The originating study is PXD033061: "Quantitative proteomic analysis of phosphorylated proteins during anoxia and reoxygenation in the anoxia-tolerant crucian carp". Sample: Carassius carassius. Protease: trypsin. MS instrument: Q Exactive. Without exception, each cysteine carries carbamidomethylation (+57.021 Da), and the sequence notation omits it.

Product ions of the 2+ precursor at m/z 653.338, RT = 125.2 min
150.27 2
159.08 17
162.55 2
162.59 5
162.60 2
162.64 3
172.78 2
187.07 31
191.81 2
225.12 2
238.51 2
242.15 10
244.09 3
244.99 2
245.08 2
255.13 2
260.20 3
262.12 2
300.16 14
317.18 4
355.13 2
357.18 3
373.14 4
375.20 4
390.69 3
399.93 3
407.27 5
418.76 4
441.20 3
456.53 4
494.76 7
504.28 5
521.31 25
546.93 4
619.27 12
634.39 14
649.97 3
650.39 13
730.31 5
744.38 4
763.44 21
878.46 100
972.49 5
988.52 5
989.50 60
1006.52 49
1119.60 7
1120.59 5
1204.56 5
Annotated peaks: 159.08: a2 | 187.07: b2 | 242.15: LQ internal | 244.09: QD internal | 245.08: DE internal | 260.20: y2 | 262.12: NF internal | 300.16: b3 | 355.13: QDE-H2O internal | 357.18: LQD internal | 373.14: QDE internal | 375.20: INF internal | 407.27: y3 | 494.76: y8-H2O++ | 504.28: y4-NH3 | 521.31: y4 | 634.39: y5 | 763.44: y6 | 878.46: y7 | 988.52: y8-H2O | 989.50: y8-NH3 | 1006.52: y8 | 1119.60: y9
Matches:
* DALQDEINFLK: 0.99
Molecular formula: C58H92N14O20
Monoisotopic mass: 1304.6612 Da
Bonds covered: 8 of 10
Measured neutral mass: 1304.661 Da
Peptide ends: one end was not made by the enzyme